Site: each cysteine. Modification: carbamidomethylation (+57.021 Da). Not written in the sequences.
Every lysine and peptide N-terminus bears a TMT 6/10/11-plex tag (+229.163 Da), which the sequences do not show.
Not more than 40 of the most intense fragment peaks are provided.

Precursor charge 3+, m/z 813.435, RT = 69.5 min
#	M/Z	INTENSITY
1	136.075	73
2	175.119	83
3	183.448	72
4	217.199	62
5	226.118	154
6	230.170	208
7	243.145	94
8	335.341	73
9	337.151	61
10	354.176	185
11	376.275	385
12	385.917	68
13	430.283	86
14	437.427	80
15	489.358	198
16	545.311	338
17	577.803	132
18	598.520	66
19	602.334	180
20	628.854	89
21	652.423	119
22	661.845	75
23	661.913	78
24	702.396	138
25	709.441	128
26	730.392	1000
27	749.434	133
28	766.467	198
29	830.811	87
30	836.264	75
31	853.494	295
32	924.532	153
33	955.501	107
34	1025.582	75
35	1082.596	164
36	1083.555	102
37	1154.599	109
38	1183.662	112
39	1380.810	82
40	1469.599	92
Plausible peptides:
#1 VTN(deam)GQPQQATTGTASGGYIK | 0.99
Mods: deamidation on N3 | Formula: C99[13C]8H174N26[15N]2O36 | Protein: Synaptosomal-associated protein (SNAP23, A0ABI7XRW0) | Protein positions: 133-152 | Organism: Felis catus | Measured neutral mass: 2437.283 Da | Order taken from the database: V1-T2, P6-Q7
Interpreted peaks: 136.075 [imm Y], 226.118 [int QP], 230.170 [cleaved tag], 354.176 [int QPQ], 376.275 [y1], 430.283 [b2], 489.358 [y2], 545.311 [b3], 602.334 [b4], 652.423 [y3], 702.396 [a5], 709.441 [y4], 730.392 [b5], 749.434 [y5-17], 766.467 [y5], 853.494 [y6], 924.532 [y7], 955.501 [b7], 1025.582 [y8], 1082.596 [y9], 1083.555 [b8], 1154.599 [b9]

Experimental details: The biological source of the sample is Felis catus. Conditions of this sample: material: kidney cortex. Proteolytic enzyme: trypsin. The mass spectrometer was Orbitrap Fusion Lumos.